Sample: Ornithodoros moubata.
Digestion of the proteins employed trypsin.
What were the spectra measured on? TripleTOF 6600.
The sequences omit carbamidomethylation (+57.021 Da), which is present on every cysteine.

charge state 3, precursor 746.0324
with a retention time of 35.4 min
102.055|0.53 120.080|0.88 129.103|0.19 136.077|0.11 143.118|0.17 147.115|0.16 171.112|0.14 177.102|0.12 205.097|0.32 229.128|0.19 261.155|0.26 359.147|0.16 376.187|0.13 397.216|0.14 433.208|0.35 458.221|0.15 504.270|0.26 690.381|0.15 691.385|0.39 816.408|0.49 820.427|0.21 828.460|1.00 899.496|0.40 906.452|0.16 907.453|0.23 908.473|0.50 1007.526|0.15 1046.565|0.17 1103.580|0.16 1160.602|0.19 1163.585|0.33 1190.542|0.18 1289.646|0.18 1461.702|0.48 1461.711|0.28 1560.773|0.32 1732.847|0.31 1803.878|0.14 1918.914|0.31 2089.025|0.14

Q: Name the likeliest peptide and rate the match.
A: FGLDATAVGDEGGFAPNIKDNK
Conf.: 99%

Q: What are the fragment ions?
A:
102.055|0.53[Imm-E] 120.080|0.88[Imm-F] 129.103|0.19[y1-H2O] 136.077|0.11[n/a] 143.118|0.17[internal-GL-CO] 147.115|0.16[y1] 171.112|0.14[internal-GL] 177.102|0.12[a2] 205.097|0.32[b2] 229.128|0.19[n/a] 261.155|0.26[y2] 359.147|0.16[n/a] 376.187|0.13[y3] 397.216|0.14[n/a] 433.208|0.35[b4] 458.221|0.15[n/a] 504.270|0.26[y4] 690.381|0.15[n/a] 691.385|0.39[n/a] 816.408|0.49[y16^2+] 820.427|0.21[n/a] 828.460|1.00[y7] 899.496|0.40[y8] 906.452|0.16[n/a] 907.453|0.23[n/a] 908.473|0.50[n/a] 1007.526|0.15[n/a] 1046.565|0.17[y9] 1103.580|0.16[y10] 1160.602|0.19[y11] 1163.585|0.33[n/a] 1190.542|0.18[b13] 1289.646|0.18[y12] 1461.702|0.48[y14] 1461.711|0.28[n/a] 1560.773|0.32[y15] 1732.847|0.31[b18] 1803.878|0.14[y18] 1918.914|0.31[y19] 2089.025|0.14[y21]

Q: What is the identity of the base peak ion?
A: m/z 828.460 is identified as y7, representing the last 7 residues (PNIKDNK), charge 1+.

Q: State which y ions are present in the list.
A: y1, y2, y3, y4, y7, y8, y9, y10, y11, y12, y14, y15, y16, y18, y19 and y21.

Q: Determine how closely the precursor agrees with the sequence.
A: The error is -2.4 ppm relative to the theoretical m/z of 746.0342.